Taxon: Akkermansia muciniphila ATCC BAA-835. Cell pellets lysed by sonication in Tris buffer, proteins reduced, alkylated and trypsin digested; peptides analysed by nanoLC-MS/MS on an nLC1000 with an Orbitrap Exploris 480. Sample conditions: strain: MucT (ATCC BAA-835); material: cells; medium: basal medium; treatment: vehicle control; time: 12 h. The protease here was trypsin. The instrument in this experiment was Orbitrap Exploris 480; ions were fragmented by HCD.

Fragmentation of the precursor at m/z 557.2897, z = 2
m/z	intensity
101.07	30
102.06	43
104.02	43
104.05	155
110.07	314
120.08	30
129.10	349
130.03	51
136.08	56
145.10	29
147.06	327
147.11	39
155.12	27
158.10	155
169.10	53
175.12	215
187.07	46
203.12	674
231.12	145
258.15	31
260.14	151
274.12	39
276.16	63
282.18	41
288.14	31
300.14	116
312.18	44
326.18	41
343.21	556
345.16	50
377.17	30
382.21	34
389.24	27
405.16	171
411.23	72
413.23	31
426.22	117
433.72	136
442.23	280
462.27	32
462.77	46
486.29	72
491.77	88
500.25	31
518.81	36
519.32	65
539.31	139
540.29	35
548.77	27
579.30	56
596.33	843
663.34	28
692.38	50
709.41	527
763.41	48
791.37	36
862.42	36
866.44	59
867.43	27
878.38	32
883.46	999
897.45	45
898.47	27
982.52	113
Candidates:
#1 MVC[Propionamide]LGLNHR, fairly confident, 90%
Formula: C46H80N16O12S2
Precursor error: +5.9 ppm
Intensity explained: 64%
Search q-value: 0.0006
From protein: Glutamyl-tRNA reductase (hemA, B2ULP2)
Location: 3-11
Protein's organism: Akkermansia muciniphila
Order taken from the database: G5-L6
Annotated peaks:
* 883.46 = y7
* 596.33 = y5
* 203.12 = a2
* 709.41 = y6
* 110.07 = Imm-H
* 442.23 = y7++
* 175.12 = y1
* 405.16 = b3
* 104.05 = Imm-M
* 260.14 = int C[Propionamide]L-CO
* 231.12 = b2
* 433.72 = y7-NH3++
* 426.22 = y3
* 982.52 = y8
* 491.77 = y8++
* 866.44 = y7-NH3
* 579.30 = y5-NH3
* 692.38 = y6-NH3
* 345.16 = int C[Propionamide]LG
* 312.18 = y2
* 274.12 = int VC[Propionamide]
* 288.14 = int C[Propionamide]L
* 377.17 = a3
* 548.77 = precursor-NH3++